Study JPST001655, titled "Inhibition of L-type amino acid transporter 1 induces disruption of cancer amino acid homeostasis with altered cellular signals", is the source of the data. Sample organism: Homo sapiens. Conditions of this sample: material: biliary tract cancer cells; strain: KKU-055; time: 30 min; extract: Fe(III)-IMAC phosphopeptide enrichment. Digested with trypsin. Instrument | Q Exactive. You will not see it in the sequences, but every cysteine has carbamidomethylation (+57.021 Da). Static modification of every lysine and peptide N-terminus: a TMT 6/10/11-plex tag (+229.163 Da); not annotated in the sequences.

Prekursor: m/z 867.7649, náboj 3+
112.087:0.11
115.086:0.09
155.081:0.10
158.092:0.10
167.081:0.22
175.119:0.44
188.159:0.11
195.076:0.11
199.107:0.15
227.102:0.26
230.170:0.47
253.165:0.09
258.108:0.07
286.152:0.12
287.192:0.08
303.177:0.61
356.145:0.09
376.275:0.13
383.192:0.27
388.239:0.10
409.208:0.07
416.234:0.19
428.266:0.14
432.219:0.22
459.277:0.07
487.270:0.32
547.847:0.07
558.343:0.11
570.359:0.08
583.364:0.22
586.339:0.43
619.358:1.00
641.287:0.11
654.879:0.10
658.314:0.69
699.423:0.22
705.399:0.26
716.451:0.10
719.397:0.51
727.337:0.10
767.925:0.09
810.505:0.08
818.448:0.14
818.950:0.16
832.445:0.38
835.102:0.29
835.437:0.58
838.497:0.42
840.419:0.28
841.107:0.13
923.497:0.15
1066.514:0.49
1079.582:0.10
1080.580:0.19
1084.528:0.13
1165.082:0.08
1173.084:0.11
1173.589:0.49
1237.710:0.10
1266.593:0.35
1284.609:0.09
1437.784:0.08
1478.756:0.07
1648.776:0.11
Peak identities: 175.119 (y1) | 303.177 (y2) | 432.219 (y3) | 658.314 (y5) | 287.192 (b1) | 416.234 (b2) | 487.270 (b3) | 586.339 (b4) | 699.423 (b5) | 428.266 (b6++) | 1237.710 (b10) | 619.358 (b10++) | 654.879 (b11++) | 1437.784 (b12) | 719.397 (b12++) | 767.925 (b13++) | 832.445 (b14++) | 158.092 (y1-NH3) | 286.152 (y2-NH3) | 641.287 (y5-NH3) | 727.337 (y6-H3PO4) | 840.419 (y7-H3PO4) | 1066.514 (y9-H3PO4) | 1266.593 (y11-H3PO4) | 1648.776 (y15-H3PO4) | 1084.528 (y19-H2O++) | 838.497 (b6-NH3) | 923.497 (b16-H3PO4++) | 388.239 (a2) | 459.277 (a3) | 558.343 (a4) | 835.102 (precursor-H3PO4+++) | 155.081 (internal PG) | 199.107 (internal EP-CO) | 227.102 (internal EP) | 258.108 (internal EQ) | 356.145 (internal EPE) | 383.192 (internal PGLD) | 112.087 (Imm-R-NH3) | 230.170 (cleaved tag) | 835.437 (precursor-H3PO4+++ 13C)
Possible sequences:
1. GEAVLRPGLDAEPELS[+79.9663]PEEQR, 99%
Modified residues: phosphorylation on S16
Formula: C105[13C]4H179N29[15N]O41P
Calculated mass: 2600.2686 Da
Mass error: +1.6 ppm
Protein match: Protein cholesin (CHLSN, Q9BRJ6)
Position in protein: 44-64
Stretches of unproven order: P7-D10, L15-S16, P17-E18